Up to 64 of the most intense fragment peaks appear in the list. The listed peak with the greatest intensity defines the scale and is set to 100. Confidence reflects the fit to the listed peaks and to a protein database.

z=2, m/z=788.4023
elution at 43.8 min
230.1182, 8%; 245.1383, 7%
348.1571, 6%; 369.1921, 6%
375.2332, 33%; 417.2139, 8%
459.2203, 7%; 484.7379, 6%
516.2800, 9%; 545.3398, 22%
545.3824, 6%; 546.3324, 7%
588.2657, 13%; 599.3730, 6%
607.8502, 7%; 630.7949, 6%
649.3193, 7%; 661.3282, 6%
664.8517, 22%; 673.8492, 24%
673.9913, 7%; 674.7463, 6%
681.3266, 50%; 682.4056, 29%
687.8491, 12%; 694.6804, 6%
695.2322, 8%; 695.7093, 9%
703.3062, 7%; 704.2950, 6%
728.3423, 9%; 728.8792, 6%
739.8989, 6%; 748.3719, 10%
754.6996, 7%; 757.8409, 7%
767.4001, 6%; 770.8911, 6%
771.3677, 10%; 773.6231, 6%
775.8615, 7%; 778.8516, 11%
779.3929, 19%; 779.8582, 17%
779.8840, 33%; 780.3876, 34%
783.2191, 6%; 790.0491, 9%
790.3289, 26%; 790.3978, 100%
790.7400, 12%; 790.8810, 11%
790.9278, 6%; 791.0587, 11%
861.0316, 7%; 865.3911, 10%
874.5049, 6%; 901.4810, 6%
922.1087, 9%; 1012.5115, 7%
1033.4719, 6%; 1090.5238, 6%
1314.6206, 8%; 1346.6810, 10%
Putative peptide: TQQTENSLEGLISR, fair
Precursor neutral mass: 1574.790 Da
Labelled peaks: 375.2332 -> y(3); 459.2203 -> b(4); 545.3398 -> y(5); 588.2657 -> b(5); 664.8517 -> y(12)-H2O++; 673.8492 -> y(12)++; 728.8792 -> y(13)-H2O++; 779.3929 -> prec-H2O++; 779.8840 -> prec-NH3++; 780.3876 -> prec-NH3++ iso1; 874.5049 -> y(8); 1346.6810 -> y(12)

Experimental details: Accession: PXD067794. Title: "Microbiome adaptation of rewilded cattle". The sample was obtained from Bos taurus. Sample conditions: material: feces; setting: rewilded free-ranging herd, forest and coastal foraging; extract: microbial cell protein, in-gel tryptic digest. Cleavage enzyme: trypsin. Measurements were performed with timsTOF Pro as the instrument.